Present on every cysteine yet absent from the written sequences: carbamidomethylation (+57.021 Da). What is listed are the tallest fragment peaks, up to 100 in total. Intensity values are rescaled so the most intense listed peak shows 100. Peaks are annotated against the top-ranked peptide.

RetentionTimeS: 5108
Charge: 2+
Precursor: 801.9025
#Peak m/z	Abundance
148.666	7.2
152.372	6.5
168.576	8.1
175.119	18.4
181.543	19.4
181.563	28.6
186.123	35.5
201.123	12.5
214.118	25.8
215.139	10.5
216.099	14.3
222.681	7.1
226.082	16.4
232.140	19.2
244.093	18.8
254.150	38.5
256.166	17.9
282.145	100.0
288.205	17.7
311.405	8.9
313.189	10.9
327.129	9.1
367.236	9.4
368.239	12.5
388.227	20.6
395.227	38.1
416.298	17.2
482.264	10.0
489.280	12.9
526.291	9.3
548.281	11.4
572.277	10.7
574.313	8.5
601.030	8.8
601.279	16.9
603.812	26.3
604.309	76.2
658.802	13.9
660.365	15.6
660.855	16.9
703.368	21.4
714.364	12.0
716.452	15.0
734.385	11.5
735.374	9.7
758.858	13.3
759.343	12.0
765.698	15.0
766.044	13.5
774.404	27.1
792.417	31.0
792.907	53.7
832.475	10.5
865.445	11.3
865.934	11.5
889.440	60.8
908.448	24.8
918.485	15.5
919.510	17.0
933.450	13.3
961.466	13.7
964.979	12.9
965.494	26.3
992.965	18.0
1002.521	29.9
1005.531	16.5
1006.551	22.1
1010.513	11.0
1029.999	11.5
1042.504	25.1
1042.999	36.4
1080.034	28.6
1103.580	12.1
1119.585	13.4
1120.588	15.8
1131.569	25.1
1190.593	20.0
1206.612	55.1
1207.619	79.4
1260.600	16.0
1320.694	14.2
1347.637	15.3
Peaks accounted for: 604.309 (y6+); 889.440 (y9+); 792.907 (parent-H2O++); 1002.521 (y10+); 774.404 (y8+); 214.118 (int(GVG)); 1131.569 (y11+); 703.368 (y7+); 388.227 (y4+); 232.140 (y2+); 175.119 (y1+); 256.166 (b3+); 601.279 (b6+); 1260.600 (y12+); 1347.637 (y13+); 489.280 (y5+); 714.364 (b7+)
Proposed peptide: AALSEELDAVDTGVGR (confident, 99%)
Modified residues: none
Calculated monoisotopic mass: 1601.7897 Da
Cleavages seen: 12 of 15
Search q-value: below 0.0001
Protein: DNA fragmentation factor subunit alpha (Dffa, O54786)
Position in protein: 214-229
Species: Mus musculus
Precursor neutral mass: 1601.790 Da

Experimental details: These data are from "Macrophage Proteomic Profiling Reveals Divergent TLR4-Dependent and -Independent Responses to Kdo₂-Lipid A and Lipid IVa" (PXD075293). The sample originates from Mus musculus. Sample details: strain: immortalized bone-marrow-derived macrophages (iBMDM); material: cells; genotype: wild type; treatment: Pam3CSK4 priming then transfected Kdo2-lipid A (double stimulation); time: 6 h priming then 24 h transfection. The digestion used trypsin. Fragmentation was carried out by HCD, with LTQ Orbitrap Elite as the instrument.